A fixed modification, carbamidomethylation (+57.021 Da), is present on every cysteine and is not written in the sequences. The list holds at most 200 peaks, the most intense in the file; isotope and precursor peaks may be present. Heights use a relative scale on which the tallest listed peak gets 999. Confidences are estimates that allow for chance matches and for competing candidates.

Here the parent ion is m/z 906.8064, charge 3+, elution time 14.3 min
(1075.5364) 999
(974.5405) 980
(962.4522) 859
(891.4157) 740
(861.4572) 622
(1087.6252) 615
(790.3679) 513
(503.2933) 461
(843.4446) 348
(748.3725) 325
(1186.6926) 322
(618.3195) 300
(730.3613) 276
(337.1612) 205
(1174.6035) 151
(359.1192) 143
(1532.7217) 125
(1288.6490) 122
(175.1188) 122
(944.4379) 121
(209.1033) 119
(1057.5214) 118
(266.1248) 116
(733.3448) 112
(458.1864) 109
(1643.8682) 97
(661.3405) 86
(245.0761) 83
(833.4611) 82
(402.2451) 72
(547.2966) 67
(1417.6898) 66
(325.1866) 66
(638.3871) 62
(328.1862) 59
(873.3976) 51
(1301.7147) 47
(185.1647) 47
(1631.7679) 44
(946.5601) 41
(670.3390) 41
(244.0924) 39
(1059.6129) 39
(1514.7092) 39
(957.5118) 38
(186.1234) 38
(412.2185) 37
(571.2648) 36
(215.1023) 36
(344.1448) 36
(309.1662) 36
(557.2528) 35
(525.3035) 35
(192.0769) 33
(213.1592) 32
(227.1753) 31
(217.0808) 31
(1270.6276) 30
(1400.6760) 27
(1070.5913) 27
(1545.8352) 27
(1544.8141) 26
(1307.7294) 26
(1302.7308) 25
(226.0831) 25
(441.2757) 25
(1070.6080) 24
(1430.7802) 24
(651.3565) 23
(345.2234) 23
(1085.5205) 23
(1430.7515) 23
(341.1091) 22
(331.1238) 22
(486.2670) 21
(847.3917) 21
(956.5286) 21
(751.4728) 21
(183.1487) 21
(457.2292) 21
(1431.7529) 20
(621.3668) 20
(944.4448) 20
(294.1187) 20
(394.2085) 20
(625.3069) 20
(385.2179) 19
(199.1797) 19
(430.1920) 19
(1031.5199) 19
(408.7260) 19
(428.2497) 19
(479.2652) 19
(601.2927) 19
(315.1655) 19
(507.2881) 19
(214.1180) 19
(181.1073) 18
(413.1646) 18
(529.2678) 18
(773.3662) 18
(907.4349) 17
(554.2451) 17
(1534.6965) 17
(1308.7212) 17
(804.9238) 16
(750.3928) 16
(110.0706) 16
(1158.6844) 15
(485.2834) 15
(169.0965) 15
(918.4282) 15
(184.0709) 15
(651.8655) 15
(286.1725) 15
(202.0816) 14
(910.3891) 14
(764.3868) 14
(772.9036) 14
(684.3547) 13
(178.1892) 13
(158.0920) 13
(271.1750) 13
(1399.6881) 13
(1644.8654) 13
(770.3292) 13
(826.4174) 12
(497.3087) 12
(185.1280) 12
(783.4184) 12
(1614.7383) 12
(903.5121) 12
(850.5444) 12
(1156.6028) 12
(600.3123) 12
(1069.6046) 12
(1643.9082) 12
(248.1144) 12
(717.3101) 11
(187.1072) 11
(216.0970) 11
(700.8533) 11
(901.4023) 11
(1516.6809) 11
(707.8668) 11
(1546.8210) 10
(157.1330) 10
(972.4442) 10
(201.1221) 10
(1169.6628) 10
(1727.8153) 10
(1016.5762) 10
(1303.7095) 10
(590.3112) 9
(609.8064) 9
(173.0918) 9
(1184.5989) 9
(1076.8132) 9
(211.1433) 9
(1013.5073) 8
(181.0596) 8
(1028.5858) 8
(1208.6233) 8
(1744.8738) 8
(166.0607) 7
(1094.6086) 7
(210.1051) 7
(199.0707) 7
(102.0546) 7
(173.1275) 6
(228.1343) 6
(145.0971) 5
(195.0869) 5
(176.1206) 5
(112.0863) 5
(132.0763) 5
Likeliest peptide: AHGAPINSLLLVDENVLATGDDTGGIR - 99%
PTMs: none
Calculated mass: 2717.3984 Da
Error: -0.4 ppm
Intensity explained: 89%
Backbone bonds with an ion: 23 of 26
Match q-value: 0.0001
Precursor neutral mass: 2717.397 Da
Fragment assignments: 102.0546 imm. E, 110.0706 imm. H, 112.0863 imm. R-NH3, 145.0971 AT-CO internal, 157.1330 LA-CO internal, 158.0920 y1-NH3, 169.0965 AP internal, 173.0918 AT internal, 173.1275 SL-CO internal, 175.1188 y1, 176.1206 y1 iso1, 181.1073 a2, 183.1487 PI-CO internal, 184.0709 NS-H2O internal, 185.1280 LA internal, 185.1647 LV-CO internal, 186.1234 NV-CO internal, 187.1072 VD-CO internal, 195.0869 HG internal, 199.0707 DT-H2O internal, 199.1797 LL-CO internal, 201.1221 SL internal, 202.0816 NS internal, 209.1033 b2, 210.1051 b2 iso1, 211.1433 PI internal, 213.1592 LV internal, 214.1180 NV internal, 215.1023 VD internal, 216.0970 TGG internal, 217.0808 DT internal, 226.0831 EN-H2O internal, 227.1753 LL internal, 228.1343 IN internal, 244.0924 EN internal, 245.0761 DE internal, 248.1144 b3-H2O, 266.1248 b3, 271.1750 y2-NH3, 309.1662 a4, 315.1655 INS internal, 325.1866 PIN internal, 328.1862 LVD internal, 331.1238 DTGG internal, 337.1612 b4, 341.1091 DEN-H2O internal, 344.1448 VDE internal, 345.2234 y3, 359.1192 DEN internal, 385.2179 y4-NH3, 402.2451 y4, 412.2185 PINS internal, 428.2497 INSL internal, 457.2292 LVDE internal, 458.1864 VDEN internal, 479.2652 b10-NH3++, 485.2834 y5-H2O, 486.2670 y5-NH3, 503.2933 y5, 525.3035 PINSL internal, 529.2678 y11-H2O++, 547.2966 b6, 600.3123 y6-H2O, 601.2927 y6-NH3, 618.3195 y6, 638.3871 PINSLL internal, 661.3405 b7, 730.3613 b8-H2O, 733.3448 y7, 748.3725 b8, 764.3868 b15-NH3++, 772.9036 b15++, 790.3679 y8, 833.4611 a9, 843.4446 b9-H2O, 861.4572 b9, 873.3976 y9-H2O, 891.4157 y9, 944.4448 y10-H2O, 956.5286 b10-H2O, 957.5118 b10-NH3, 962.4522 y10, 974.5405 b10, 1057.5214 y11-H2O, 1069.6046 b11-H2O, 1070.5913 b11-NH3, 1075.5364 y11, 1087.6252 b11, 1156.6028 y12-H2O, 1169.6628 b12-NH3, 1174.6035 y12, 1186.6926 b12, 1270.6276 y13-H2O, 1288.6490 y13, 1301.7147 b13, 1399.6881 y14-H2O, 1417.6898 y14, 1430.7515 b14, 1431.7529 b14 iso1, 1514.7092 y15-H2O, 1532.7217 y15, 1544.8141 b15, 1643.8682 b16, 1644.8654 b16 iso1, 1744.8738 y17

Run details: Experimental condition: material: cells. Protease for the digest: trypsin. The mass spectrometer was Orbitrap Fusion Lumos.